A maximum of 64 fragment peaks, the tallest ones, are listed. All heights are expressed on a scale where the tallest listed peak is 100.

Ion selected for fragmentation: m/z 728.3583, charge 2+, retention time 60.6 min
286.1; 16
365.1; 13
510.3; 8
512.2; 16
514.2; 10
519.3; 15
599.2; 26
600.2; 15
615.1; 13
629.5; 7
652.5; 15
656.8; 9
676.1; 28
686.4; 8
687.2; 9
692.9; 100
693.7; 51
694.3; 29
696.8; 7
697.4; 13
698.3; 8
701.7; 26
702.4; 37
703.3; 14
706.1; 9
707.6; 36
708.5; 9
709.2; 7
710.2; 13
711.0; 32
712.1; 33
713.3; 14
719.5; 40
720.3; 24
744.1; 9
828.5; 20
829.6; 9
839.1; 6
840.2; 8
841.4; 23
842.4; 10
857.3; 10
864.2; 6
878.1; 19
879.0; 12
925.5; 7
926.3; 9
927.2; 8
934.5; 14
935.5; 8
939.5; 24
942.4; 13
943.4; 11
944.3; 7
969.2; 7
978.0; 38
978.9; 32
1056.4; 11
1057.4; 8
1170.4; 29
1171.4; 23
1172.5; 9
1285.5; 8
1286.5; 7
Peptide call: [+57.0215]-LDNNTELSFFAK (medium, 80%)
Measured neutral mass: 1454.702 Da
Matched peaks:
286.1; 16 b2
365.1; 13 y3
510.3; 8 ?
512.2; 16 y4
514.2; 10 b4
519.3; 15 ?
599.2; 26 y5
600.2; 15 ?
615.1; 13 b5
629.5; 7 ?
652.5; 15 ?
656.8; 9 ?
676.1; 28 ?
686.4; 8 ?
687.2; 9 ?
692.9; 100 ?
693.7; 51 ?
694.3; 29 y6-H2O
696.8; 7 ?
697.4; 13 ?
698.3; 8 ?
701.7; 26 ?
702.4; 37 ?
703.3; 14 ?
706.1; 9 ?
707.6; 36 ?
708.5; 9 ?
709.2; 7 ?
710.2; 13 ?
711.0; 32 ?
712.1; 33 y6
713.3; 14 y6 13C
719.5; 40 precursor-H2O++
720.3; 24 ?
744.1; 9 ?
828.5; 20 ?
829.6; 9 ?
839.1; 6 ?
840.2; 8 b7-NH3
841.4; 23 y7
842.4; 10 y7 13C
857.3; 10 b7
864.2; 6 ?
878.1; 19 ?
879.0; 12 ?
925.5; 7 y8-NH3
926.3; 9 b8-H2O
927.2; 8 ?
934.5; 14 ?
935.5; 8 ?
939.5; 24 ?
942.4; 13 y8
943.4; 11 ?
944.3; 7 b8
969.2; 7 ?
978.0; 38 ?
978.9; 32 ?
1056.4; 11 y9
1057.4; 8 y9 13C
1170.4; 29 y10
1171.4; 23 y10 13C
1172.5; 9 ?
1285.5; 8 y11
1286.5; 7 y11 13C

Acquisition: Peptides were generated by digestion with trypsin. Fragmentation technique: CID. Fragments were measured at unit resolution, so match them within 0.5 m/z.